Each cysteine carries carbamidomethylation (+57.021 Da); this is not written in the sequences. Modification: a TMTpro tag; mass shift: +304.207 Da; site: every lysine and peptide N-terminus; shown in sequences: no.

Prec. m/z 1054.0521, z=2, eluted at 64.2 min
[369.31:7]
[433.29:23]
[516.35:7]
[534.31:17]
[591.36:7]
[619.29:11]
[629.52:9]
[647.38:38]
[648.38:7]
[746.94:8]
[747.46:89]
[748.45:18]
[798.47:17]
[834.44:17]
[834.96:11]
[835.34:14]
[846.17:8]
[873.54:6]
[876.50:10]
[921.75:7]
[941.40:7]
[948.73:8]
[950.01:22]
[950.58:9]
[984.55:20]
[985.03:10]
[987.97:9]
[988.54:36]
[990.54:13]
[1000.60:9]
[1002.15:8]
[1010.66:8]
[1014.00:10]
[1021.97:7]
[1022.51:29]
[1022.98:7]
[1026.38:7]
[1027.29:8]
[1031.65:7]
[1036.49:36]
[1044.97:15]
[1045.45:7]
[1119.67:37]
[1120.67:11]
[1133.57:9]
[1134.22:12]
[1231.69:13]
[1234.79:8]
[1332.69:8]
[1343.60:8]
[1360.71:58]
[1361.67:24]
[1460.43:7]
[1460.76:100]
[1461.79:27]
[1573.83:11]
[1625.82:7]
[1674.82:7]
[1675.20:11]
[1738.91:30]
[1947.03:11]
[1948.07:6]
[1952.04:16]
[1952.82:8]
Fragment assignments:
369.31 → y3
747.46 → y7
876.50 → y8
1119.67 → y10
1234.79 → y11
1460.76 → y13
1573.83 → y14
1674.82 → y15
433.29 → b1
534.31 → b2
647.38 → b3
873.54 → b5
988.54 → b6
1231.69 → b8
1360.71 → b9
1625.82 → b12
1738.91 → b13
516.35 → b2-H2O
629.52 → b3-H2O
1343.60 → b9-NH3
619.29 → a3
1332.69 → a9
1044.97 → p-H2O++
648.38 → b3 isotope
748.45 → y7 isotope
1120.67 → y10 isotope
1361.67 → b9 isotope
1461.79 → y13 isotope
What it could be:
  QTLPEDNEEPPALPPR 0.99
PTMs: only the fixed ones
Formula: C86[13C]7H148N22[15N]2O31
Precursor mass error: -1.0 ppm
Share of listed intensity explained: 61%
From protein: Hematopoietic lineage cell-specific protein (HCLS1, P14317)
Observed mass: 2106.090 Da
Order not shown by the fragments: P4-E5, N7-E8, P10-A12, P14-R16

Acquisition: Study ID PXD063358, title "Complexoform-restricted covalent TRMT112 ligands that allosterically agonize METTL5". Sample species: Homo sapiens. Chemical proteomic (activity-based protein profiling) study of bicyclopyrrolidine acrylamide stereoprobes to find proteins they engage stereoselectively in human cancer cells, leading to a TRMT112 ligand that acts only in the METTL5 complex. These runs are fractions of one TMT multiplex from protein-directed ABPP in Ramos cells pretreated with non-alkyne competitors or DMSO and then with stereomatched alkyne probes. Recorded for this sample: strain: Ramos; material: cells; extract: streptavidin enrichment of probe-labelled proteins (protein-directed ABPP); method: TMT multiplex, MS3, Orbitrap; multiplexed conditions: DMSO or competitors FWG-1A, FWG-1B, FWG-2A, FWG-2B (50 µM, 3 h) followed by alkyne probes FWG-3A, FWG-3B, FWG-4A, FWG-4B (10 µM, 1 h); fraction: 03. enzyme=trypsin. Fragmentation was carried out by CID. Fragment masses are of low resolution, good to about 0.5 m/z.